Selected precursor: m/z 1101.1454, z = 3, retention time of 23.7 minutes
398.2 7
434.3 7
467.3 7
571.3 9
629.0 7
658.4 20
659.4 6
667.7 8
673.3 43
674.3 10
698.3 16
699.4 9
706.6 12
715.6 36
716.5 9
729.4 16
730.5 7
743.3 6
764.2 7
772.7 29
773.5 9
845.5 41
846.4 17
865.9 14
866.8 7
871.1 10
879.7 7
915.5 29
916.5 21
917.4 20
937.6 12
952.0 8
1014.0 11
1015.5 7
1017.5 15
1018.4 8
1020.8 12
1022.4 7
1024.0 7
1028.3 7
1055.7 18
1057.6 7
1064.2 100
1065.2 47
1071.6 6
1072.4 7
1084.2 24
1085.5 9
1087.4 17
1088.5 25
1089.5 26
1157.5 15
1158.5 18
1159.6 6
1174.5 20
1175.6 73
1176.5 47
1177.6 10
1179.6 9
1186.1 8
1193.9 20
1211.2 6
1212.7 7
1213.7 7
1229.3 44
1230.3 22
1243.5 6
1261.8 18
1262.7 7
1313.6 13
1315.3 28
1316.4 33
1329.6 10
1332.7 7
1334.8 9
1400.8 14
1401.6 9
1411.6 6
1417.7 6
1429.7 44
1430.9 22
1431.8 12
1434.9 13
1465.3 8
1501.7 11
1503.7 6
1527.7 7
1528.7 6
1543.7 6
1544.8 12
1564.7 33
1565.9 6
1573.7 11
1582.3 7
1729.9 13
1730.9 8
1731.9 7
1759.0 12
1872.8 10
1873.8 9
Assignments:
434.3 y3
571.3 y4
658.4 y5
659.4 y5+i
673.3 b6
674.3 b6+i
715.6 y13^2
729.4 y6
772.7 y14^2
845.5 b8
846.4 b8+i
865.9 y16^2
915.5 y7
1015.5 y20^2
1017.5 b10
1018.4 b10+i
1055.7 b23-H2O^2 or y21-NH3^2
1064.2 y21^2
1071.6 b11-NH3
1087.4 y9
1088.5 b11
1157.5 b12-H2O or y10-NH3
1158.5 b12-NH3
1159.6 b12-NH3+i
1174.5 y10
1175.6 b12
1176.5 b12+i
1193.9 y24^2 or b26^2
1229.3 y25^2
1313.6 b28-H2O^2
1315.3 y27^2
1329.6 b14
1332.7 y12
1400.8 b15
1401.6 b15+i
1411.6 y13-H2O
1429.7 y13
1430.9 y13+i
1434.9 b30^2
1465.3 y30^2
1501.7 b16
1543.7 y14
1729.9 y16
1730.9 y16+i
1872.8 b20
1873.8 b20+i
Potential peptides:
- RSENAN(+0.98)GDATASPGATAGENPASSGDWASHMQR, probability 90%
- RSEN(+0.98)ANGDATASPGATAGENPASSGDWASHMQR, probability 5%
The peaks do not settle the modification site.
Formula: C131H201N45O54S
Intensity explained: 60%
Bond coverage: 21 of 32
Taxon: Trypanosoma brucei
Measured neutral mass: 3300.414 Da

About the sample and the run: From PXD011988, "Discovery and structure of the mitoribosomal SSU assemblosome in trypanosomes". The sample under study is from Trypanosoma brucei brucei TREU927. Peptides were generated by digestion with trypsin. Acquisition instrument: LTQ Orbitrap Elite. MS2 resolution: low (0.5 m/z tolerance).